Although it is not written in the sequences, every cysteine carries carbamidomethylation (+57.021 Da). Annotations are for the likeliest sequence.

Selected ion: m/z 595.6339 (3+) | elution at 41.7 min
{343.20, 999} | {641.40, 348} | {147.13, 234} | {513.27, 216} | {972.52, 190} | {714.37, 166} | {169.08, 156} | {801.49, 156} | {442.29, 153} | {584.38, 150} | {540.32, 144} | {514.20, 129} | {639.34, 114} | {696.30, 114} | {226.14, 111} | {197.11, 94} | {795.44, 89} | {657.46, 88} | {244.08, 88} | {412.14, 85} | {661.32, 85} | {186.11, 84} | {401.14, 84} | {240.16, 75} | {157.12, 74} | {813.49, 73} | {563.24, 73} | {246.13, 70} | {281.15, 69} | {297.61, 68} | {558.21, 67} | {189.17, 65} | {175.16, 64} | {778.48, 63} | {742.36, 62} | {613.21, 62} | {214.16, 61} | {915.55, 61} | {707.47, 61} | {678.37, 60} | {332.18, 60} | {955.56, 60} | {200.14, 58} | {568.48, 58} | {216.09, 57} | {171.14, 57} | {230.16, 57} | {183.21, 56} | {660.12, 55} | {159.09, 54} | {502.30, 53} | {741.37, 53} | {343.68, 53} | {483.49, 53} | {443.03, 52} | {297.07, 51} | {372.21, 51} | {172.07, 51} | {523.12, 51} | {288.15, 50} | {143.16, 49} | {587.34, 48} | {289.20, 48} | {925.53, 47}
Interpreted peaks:
ion	m/z
y1	147.13
a2	159.09
b2-H2O	169.08
y2	246.13
y3	343.20
y8++	401.14
b4-H2O	412.14
y4	442.29
y5	513.27
b5-H2O	540.32
b5	558.21
y6	584.38
b6-H2O	639.34
y7	641.40
b6	657.46
y14++	678.37
b7-H2O	696.30
b7	714.37
b8-H2O	795.44
y8	801.49
b8	813.49
y9	915.55
y10	972.52
Leading candidate: EGKDQVGVGNCGAAVPVK, firm, 99%
Formula: C74H125N23O26S
Calculated monoisotopic mass: 1783.8887 Da
Error: -4.9 ppm
Explained intensity: 60%
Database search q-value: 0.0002
Taxon: Prymnesium parvum

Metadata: The sample analysed here came from Prymnesium parvum. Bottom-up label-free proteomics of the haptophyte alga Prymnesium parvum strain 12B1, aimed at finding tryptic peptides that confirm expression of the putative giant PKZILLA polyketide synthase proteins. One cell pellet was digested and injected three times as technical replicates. Proteins were digested with trypsin. Mass spectrometer Orbitrap Fusion, fragmentation HCD. Fragment m/z values are accurate only to about 0.5.